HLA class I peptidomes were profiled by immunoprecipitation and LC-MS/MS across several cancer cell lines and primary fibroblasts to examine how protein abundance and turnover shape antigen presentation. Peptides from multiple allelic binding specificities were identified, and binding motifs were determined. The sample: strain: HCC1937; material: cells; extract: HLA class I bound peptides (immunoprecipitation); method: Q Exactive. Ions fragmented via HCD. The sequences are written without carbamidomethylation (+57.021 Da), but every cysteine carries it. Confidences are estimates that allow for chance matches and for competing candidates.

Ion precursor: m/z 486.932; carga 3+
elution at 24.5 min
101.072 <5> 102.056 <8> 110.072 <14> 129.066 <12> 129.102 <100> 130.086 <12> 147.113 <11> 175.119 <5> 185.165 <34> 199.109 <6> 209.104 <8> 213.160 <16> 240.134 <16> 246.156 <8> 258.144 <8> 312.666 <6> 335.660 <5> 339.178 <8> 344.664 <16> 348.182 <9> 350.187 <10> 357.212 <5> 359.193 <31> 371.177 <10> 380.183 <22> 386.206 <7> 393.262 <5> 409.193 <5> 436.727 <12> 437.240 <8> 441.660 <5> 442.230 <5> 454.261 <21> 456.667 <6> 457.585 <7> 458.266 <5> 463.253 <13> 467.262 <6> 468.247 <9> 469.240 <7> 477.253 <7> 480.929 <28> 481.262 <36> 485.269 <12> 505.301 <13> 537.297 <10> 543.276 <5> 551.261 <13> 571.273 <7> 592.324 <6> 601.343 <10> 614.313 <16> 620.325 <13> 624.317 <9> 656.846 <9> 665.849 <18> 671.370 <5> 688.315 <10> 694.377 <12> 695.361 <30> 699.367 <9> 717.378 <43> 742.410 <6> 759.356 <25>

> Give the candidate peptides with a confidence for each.
AGEKVEKPDTKEK, 0.99

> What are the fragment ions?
{"a2+": 101.072, "immonium E": 102.056, "b2+": 129.066, "y1-H2O+": 129.102, "y1-NH3+": 130.086, "y1+": 147.113, "y2-H2O+": 258.144, "y6-H2O++": 350.187, "int EKV": 357.212, "y6++": 359.193, "b4+": 386.206, "int KPDT": 442.230, "y12+++": 463.253, "b5-H2O+": 467.262, "b5-NH3+": 468.247, "b9-NH3++": 469.240, "p-H2O+++": 480.929, "p-NH3+++": 481.262, "b5+": 485.269, "y4+": 505.301, "y9++": 537.297, "int PDTKE": 571.273, "b11++": 592.324, "y10++": 601.343, "b6+": 614.313, "y5+": 620.325, "b12++": 656.846, "y12++": 694.377, "y6-H2O+": 699.367, "y6+": 717.378, "b7+": 742.410}